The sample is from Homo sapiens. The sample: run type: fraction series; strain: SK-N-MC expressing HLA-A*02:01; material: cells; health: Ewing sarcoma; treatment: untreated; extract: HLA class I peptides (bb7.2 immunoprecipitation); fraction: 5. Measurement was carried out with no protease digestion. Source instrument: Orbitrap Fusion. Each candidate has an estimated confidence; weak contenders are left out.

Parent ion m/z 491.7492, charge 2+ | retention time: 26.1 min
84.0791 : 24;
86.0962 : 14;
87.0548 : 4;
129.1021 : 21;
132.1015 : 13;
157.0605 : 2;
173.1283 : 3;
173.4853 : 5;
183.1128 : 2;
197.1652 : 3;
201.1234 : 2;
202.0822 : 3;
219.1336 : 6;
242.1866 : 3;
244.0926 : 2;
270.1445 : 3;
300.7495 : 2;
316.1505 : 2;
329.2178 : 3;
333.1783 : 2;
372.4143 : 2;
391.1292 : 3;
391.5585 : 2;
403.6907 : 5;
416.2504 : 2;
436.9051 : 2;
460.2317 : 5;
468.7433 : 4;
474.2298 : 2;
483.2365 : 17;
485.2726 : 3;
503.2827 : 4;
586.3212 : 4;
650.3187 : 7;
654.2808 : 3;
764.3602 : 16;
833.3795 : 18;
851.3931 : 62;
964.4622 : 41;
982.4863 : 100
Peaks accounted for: y1 +I at 132.1015, y2 +S at 219.1336, y3 +N at 333.1783, y6 +SSM[Oxidation] at 654.2808, b2 +KL at 242.1866, b3 +S at 329.2178, b4 +S at 416.2504, b5 +S at 503.2827, b6 +M[Oxidation] at 650.3187, b7 +N at 764.3602, b8 +S at 851.3931, y2-H2O at 201.1234, y3-NH3 at 316.1505, b5-H2O at 485.2726, b6-CH4SO at 586.3212, b8-H2O at 833.3795, precursor-NH3++ at 483.2365, precursor at 982.4863, NS internal at 202.0822, imm(L/I) at 86.0962, imm(N) at 87.0548
Candidate peptides:
1) KLSSSM[Oxidation]NSI, 99%
Elemental formula: C39H71N11O16S | Calculated mass: 981.4801 Da | Precursor error: +3.8 ppm | Bonds covered: 7 of 8 | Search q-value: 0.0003 | From protein: ELKS/Rab6-interacting/CAST family member 1 (ERC1, Q8IUD2) | Protein positions: 178-186 | Measured neutral mass: 981.484 Da | Order taken from the database: K1-L2